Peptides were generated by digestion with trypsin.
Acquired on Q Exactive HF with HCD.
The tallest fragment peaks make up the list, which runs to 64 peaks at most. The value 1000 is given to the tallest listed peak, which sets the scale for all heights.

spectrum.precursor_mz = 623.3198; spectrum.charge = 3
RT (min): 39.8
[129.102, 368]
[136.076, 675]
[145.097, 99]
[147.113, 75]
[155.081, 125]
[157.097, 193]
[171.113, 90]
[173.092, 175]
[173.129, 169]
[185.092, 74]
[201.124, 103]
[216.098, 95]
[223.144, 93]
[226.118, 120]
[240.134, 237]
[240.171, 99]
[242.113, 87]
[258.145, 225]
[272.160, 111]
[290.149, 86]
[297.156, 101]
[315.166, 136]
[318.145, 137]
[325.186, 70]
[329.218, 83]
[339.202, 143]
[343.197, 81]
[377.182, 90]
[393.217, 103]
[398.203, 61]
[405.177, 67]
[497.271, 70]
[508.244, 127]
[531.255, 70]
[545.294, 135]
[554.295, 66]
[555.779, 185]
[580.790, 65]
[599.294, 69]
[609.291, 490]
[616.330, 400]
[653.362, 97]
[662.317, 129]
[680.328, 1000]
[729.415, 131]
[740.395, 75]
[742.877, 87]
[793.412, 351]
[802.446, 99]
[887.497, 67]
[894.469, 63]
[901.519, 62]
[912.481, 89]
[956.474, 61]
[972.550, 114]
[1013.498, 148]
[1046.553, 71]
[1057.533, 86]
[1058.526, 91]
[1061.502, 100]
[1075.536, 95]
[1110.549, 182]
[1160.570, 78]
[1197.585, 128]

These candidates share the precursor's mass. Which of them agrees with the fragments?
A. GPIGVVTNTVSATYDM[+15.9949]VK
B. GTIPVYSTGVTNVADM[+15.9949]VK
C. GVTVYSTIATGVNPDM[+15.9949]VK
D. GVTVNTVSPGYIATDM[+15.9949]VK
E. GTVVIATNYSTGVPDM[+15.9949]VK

Choice D (GVTVNTVSPGYIATDM[+15.9949]VK). b and y ions that find a matching peak: 5 for A, 5 for B, 5 for C, 16 for D and 4 for E.

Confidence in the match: 0.99
Peak annotations:
a2 129.102
imm(Y) 136.076
int AT-28 145.097
y1 147.113
int PG 155.081
b2 157.097
int AT 173.092
int VT-28 173.129
int SP 185.092
int VT 201.124
int NT 216.098
b3-18 240.134
int SPG 242.113
b3 258.145
int TVN-18 297.156
int TVN 315.166
int PGY 318.145
y3-64 329.218
b4-18 339.202
y3 393.217
int SPGY 405.177
y4 508.244
y5-64 545.294
b6-18 554.295
y10^2 555.779
y11^2 599.294
y5 609.291
y6-64 616.330
b7-18 653.362
y6-18 662.317
y6 680.328
y7-64 729.415
b8-18 740.395
y7 793.412
b10-18 894.469
b10 912.481
y8 956.474
y9 1013.498
y10-64 1046.553
b11-18 1057.533
b11 1075.536
y10 1110.549
y11 1197.585